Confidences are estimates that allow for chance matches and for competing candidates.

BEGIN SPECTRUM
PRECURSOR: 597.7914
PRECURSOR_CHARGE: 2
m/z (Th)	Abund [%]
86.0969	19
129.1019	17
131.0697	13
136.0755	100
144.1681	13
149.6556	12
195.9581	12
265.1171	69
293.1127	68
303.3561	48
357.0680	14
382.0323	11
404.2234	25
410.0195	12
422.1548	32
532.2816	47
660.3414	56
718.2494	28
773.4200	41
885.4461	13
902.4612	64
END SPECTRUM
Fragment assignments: none made
Top hit: no peptide assigned

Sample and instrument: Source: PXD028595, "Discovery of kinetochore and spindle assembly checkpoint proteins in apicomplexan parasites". The material is from Plasmodium berghei anka. The sample: strain: ANKA; extract: immunoprecipitation (on-bead digest). Analysis was carried out on Q Exactive HF.